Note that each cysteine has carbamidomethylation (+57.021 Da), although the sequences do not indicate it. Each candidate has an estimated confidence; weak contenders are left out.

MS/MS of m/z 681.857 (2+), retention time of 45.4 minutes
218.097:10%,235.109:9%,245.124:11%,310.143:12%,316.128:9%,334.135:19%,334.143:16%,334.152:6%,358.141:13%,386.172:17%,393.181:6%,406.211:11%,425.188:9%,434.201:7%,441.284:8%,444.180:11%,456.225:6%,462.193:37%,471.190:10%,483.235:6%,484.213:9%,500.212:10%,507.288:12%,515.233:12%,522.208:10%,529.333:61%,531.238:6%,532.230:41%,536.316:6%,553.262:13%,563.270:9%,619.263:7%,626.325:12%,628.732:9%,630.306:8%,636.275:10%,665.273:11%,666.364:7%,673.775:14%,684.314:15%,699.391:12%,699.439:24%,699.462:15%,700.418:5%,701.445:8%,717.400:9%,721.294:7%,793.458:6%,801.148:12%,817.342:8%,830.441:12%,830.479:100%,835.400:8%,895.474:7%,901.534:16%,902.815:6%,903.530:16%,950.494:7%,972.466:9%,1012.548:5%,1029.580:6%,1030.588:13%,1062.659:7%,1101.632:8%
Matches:
1. DFAQAMGLPATLK (near certain, 99%)
Modifications: none
Molecular formula: C61H99N15O18S
Intensity explained: 39%
Species: Caulobacter vibrioides
Residues whose order the peaks leave open: D1-A3, P9-K13
Annotation:
235.11,a(2)
316.13,b(3)-H2O
334.14,b(3)
434.20,a(4)
444.18,b(4)-H2O
462.19,b(4)
515.23,b(5)-H2O
529.33,y(5)
699.44,y(7)
721.29,b(7)
817.34,b(8)-NH3
830.48,y(8)
901.53,y(9)
1012.55,y(10)-NH3
1029.58,y(10)

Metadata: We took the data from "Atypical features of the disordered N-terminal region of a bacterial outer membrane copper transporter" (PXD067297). The sample was taken from Caulobacter vibrioides NA1000. Conditions of this sample: strain: NA1000; medium: PYE. Digestion: trypsin. Data acquired on timsTOF Pro.